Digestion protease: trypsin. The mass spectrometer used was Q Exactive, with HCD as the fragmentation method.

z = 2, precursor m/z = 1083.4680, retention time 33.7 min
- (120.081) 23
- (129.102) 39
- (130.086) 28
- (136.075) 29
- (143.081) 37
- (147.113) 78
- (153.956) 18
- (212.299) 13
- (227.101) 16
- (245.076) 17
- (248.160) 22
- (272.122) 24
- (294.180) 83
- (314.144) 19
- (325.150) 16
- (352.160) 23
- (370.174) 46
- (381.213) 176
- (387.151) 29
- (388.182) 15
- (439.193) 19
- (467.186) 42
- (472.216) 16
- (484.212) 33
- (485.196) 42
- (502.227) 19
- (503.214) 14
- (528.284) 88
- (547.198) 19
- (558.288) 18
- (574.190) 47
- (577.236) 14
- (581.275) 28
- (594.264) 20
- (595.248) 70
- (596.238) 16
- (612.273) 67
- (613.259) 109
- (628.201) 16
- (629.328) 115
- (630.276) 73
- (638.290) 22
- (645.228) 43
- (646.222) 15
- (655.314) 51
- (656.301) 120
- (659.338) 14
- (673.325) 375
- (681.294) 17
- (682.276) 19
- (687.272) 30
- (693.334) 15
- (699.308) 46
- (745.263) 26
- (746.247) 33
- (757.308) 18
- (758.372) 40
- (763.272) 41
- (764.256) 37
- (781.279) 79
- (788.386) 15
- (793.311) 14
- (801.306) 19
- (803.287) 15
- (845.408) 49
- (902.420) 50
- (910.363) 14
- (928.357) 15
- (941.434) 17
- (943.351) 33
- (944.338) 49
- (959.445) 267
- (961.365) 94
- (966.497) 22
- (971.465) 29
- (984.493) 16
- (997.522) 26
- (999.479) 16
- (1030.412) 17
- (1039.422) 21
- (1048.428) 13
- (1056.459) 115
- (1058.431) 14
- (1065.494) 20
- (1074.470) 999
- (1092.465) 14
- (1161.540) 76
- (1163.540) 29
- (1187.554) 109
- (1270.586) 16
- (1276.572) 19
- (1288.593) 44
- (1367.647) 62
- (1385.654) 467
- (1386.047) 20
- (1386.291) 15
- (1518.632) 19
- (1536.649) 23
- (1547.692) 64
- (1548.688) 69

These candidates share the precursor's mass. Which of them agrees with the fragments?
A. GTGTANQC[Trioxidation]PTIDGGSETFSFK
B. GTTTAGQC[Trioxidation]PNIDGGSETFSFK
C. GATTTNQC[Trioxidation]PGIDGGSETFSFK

Which one? A, GTGTANQC[Trioxidation]PTIDGGSETFSFK. Matching the b and y ions to the spectrum gives 20 for A, 12 for B and 12 for C.

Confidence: fairly high
Fragment ions: y10 (1074.470); y13 (1385.654); y9 (959.445); y3 (381.213); y5 (629.328); y10-H2O (1056.459); b7-NH3 (613.259); y11 (1187.554); b10-H2O (961.365); y4 (528.284); y2 (294.180); b8 (781.279); y1 (147.113); b7 (630.276); b7-H2O (612.273); y13-H2O (1367.647); y8 (902.420); y7 (845.408); b5-H2O (370.174); y12 (1288.593); b6-NH3 (485.196); b8-H2O (763.272); y6 (758.372); y1-H2O (129.102); b8-NH3 (764.256); b6-H2O (484.212); y1-NH3 (130.086); Imm-F (120.081); y14 (1536.649); b6 (502.227); int ANQ (314.144); y14-H2O (1518.632); y9-H2O (941.434); y12-H2O (1270.586); b5 (388.182); y13++ (693.334); b11 (1092.465)